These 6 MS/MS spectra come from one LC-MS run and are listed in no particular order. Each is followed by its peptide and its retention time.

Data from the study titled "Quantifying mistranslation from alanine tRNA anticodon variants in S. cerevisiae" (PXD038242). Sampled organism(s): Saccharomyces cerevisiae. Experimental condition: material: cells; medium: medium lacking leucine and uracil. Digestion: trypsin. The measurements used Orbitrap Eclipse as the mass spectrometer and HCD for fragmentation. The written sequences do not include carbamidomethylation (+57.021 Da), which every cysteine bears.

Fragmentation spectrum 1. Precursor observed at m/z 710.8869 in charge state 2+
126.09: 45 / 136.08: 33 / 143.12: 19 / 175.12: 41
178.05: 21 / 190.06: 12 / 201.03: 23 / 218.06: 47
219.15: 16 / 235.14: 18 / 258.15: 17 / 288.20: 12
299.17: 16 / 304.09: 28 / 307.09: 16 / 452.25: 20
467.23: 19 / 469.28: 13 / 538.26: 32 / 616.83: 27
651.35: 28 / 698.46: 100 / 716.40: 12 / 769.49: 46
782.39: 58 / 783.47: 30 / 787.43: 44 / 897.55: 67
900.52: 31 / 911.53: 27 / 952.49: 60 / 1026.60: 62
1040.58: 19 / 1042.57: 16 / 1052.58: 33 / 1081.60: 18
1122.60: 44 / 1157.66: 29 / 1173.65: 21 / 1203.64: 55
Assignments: 175.12 is y_1 +R; 467.23 is y_3 +YE; 538.26 is y_4 +A; 651.35 is y_5 +L; 782.39 is y_6 +M; 952.49 is y_7 +K(ac); 1122.60 is y_8 +K(ac); 299.17 is b_3 +GLQ; 469.28 is b_4 +K(ac); 616.83 is y_9-H2O++; 452.25 is b_4-NH3; 143.12 is a_2; 126.09 is imm(K(ac)-NH3); 136.08 is imm(Y)
Peptide call: GLQK(ac)K(ac)MLAYER (0.90)
Eluted at 53.2 min

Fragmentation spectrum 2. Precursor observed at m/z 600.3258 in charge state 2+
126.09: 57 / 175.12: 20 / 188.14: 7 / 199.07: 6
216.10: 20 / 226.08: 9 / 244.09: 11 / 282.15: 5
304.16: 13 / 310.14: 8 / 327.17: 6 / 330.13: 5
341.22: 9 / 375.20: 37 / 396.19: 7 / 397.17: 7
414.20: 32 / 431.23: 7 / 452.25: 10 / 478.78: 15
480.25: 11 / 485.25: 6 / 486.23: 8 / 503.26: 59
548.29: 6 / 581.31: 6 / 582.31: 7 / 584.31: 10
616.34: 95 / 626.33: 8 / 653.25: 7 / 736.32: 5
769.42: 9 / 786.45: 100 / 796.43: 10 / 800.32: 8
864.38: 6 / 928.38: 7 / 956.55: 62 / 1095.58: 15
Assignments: 175.12 is y_1 +R; 304.16 is y_2 +E; 375.20 is y_3 +A; 503.26 is y_4 +Q; 616.34 is y_5 +L; 786.45 is y_6 +K(ac); 956.55 is y_7 +K(ac); 478.78 is y_7++; 244.09 is b_2 +NE; 414.20 is b_3 +K(ac); 584.31 is b_4 +K(ac); 485.25 is y_4-H2O; 486.23 is y_4-NH3; 769.42 is y_6-NH3; 226.08 is b_2-H2O; 396.19 is b_3-H2O; 397.17 is b_3-NH3; 216.10 is a_2; 341.22 is int K(ac)K(ac); 126.09 is imm(K(ac)-NH3)
Peptide call: NEK(ac)K(ac)LQAER (0.90)
Eluted at 20.7 min

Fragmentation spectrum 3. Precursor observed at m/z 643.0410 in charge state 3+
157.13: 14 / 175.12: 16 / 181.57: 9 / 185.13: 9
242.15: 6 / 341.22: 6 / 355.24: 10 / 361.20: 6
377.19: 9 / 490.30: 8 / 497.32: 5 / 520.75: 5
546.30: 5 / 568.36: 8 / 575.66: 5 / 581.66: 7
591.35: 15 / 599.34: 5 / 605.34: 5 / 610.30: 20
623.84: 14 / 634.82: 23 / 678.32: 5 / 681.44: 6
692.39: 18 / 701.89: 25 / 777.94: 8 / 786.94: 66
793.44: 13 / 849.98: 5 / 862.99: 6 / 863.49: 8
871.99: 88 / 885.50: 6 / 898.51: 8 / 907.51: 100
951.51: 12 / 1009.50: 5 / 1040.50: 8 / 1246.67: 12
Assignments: 175.12 is y_1 +R; 490.30 is y_4 +TTI; 591.35 is y_5 +T; 692.39 is y_6 +T; 793.44 is y_7 +T; 951.51 is y_9 +GT; 1246.67 is y_12 +PPT; 623.84 is y_12++; 701.89 is y_13++ +R; 786.94 is y_14++ +K(ac); 871.99 is y_15++ +K(ac); 581.66 is y_15+++; 907.51 is y_16++ +A; 605.34 is y_16+++; 185.13 is b_2 +IA; 355.24 is b_3 +K(ac); 681.44 is b_5 +K(ac)R; 341.22 is b_5++; 777.94 is y_14-H2O++; 862.99 is y_15-H2O++; 898.51 is y_16-H2O++; 157.13 is a_2; 242.15 is int AK(ac); 497.32 is int K(ac)K(ac)R; 568.36 is int AK(ac)K(ac)R; 863.49 is y_15-H2O++ 13C
Peptide call: IAK(ac)K(ac)RPPTGTTTTTTIR (0.90)
Eluted at 30.9 min

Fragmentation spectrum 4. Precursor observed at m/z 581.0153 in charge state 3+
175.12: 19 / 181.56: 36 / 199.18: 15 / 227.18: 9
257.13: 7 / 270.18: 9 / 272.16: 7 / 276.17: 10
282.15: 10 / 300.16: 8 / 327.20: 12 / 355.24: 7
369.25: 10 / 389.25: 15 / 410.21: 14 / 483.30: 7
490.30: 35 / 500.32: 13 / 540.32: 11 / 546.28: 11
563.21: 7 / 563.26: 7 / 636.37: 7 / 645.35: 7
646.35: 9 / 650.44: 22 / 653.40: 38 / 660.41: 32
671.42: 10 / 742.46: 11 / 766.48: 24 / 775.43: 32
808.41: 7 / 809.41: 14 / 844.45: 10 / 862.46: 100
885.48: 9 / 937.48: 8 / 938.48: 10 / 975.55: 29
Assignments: 175.12 is y_1 +R; 276.17 is y_2 +T; 389.25 is y_3 +L; 490.30 is y_4 +T; 660.41 is y_5 +K(ac); 775.43 is y_6 +D; 862.46 is y_7 +S; 975.55 is y_8 +L; 227.18 is b_2 +IL; 355.24 is b_3 +Q; 483.30 is b_4 +Q; 653.40 is b_5 +K(ac); 327.20 is b_5++; 766.48 is b_6 +L; 844.45 is y_7-H2O; 636.37 is b_5-NH3; 199.18 is a_2; 257.13 is int QQ; 272.16 is int K(ac)T; 540.32 is int LQQK(ac)
Peptide call: ILQQK(ac)LLSDK(ac)TLTR (0.90)
Eluted at 61.8 min

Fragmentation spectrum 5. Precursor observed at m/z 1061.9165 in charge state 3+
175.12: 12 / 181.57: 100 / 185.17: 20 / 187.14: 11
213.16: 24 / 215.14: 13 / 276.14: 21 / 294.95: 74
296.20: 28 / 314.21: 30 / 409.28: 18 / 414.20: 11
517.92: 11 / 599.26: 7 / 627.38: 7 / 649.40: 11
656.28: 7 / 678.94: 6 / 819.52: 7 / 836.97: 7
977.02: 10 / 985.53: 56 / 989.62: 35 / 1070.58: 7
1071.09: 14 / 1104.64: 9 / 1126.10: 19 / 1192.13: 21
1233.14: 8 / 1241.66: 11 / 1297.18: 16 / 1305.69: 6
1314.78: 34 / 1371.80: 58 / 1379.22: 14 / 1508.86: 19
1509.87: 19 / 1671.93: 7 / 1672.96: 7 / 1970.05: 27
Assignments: 175.12 is y_1 +R; 649.40 is y_5; 819.52 is y_6 +K(ac); 989.62 is y_7 +K(ac); 1104.64 is y_8 +D; 1314.78 is y_10 +PI; 1371.80 is y_11 +G; 1508.86 is y_12 +H; 1671.93 is y_13 +Y; 1970.05 is y_16 +PSN; 985.53 is y_16++; 1070.58 is y_17++ +K(ac); 1192.13 is y_19++ +DQ; 1241.66 is y_20++ +V; 1305.69 is y_21++ +Q; 1379.22 is y_22++ +F; 213.16 is b_2 +VL; 314.21 is b_3 +T; 977.02 is y_16-NH3++; 1126.10 is y_18-NH3++; 1233.14 is y_20-NH3++; 1297.18 is y_21-NH3++; 296.20 is b_3-H2O; 409.28 is b_4-H2O; 185.17 is a_2; 187.14 is int LT-CO; 215.14 is int LT; 276.14 is int FQ; 414.20 is int DQK(ac); 599.26 is int PSNYH; 656.28 is int PSNYHG; 1071.09 is y_17++ 13C; 1509.87 is y_12 13C
Peptide call: VLTLFQVDQK(ac)PSNYHGPIDK(ac)K(ac)TLIFR (0.90)
Eluted at 88.9 min

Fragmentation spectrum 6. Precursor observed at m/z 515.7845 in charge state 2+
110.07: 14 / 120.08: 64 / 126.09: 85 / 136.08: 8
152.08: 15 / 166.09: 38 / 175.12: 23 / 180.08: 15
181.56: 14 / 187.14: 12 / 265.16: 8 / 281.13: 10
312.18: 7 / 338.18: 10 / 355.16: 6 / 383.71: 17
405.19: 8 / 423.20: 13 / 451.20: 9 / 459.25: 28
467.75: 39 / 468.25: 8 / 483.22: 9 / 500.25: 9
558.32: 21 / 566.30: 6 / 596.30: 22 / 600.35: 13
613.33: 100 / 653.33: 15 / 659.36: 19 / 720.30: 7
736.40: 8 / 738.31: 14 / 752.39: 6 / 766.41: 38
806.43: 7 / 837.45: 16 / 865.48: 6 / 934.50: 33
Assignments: 166.09 is y_1 +F; 265.16 is y_2 +V; 468.25 is b_4; 596.30 is b_5 +Q; 766.41 is b_6 +K(ac); 383.71 is b_6++; 865.48 is b_7 +V; 355.16 is int PEQ; 483.22 is int PEQQ; 653.33 is int PEQQK(ac); 752.39 is int PEQQK(ac)V; 120.08 is imm(F); 126.09 is imm(K(ac)-NH3)
Peptide call: LPEQQK(ac)VF (0.99)
Eluted at 53.1 min